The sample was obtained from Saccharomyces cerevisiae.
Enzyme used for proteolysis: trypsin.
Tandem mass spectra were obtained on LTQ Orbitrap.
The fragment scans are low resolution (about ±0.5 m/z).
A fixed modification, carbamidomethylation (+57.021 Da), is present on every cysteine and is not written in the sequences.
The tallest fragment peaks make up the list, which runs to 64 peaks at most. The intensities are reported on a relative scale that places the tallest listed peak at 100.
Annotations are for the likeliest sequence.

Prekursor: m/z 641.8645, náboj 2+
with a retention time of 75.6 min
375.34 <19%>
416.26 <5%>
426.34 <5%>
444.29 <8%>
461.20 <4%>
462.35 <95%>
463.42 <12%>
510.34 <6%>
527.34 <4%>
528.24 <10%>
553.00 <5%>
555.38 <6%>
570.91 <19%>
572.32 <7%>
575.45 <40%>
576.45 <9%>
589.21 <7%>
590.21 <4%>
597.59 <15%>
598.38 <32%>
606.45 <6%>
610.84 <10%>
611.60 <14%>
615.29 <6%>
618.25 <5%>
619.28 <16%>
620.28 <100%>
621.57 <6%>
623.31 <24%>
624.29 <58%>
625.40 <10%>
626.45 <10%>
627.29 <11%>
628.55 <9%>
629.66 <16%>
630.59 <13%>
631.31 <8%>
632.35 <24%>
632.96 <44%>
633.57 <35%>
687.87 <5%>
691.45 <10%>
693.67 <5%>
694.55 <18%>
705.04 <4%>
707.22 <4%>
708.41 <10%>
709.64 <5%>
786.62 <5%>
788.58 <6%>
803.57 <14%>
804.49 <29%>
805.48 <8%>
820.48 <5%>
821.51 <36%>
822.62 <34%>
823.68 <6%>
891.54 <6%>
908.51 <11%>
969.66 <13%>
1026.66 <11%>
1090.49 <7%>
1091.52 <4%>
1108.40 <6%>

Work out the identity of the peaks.
694.55 (y6), 822.62 (y7 +Q), 969.66 (y8 +F), 1026.66 (y9 +G), 570.91 (y10(2+) +N), 606.45 (y11(2+) +A), 461.20 (b5), 589.21 (b6 +Q), 804.49 (y7-H2O), 444.29 (b5-NH3), 572.32 (b6-NH3), 632.96 (precursor-H2O(2+)), 823.68 (y7 isotope)

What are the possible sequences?
AANGFQLISTVR[Label:13C(6)], probability 99%

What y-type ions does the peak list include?
y6, y7, y8, y9, y10 and y11.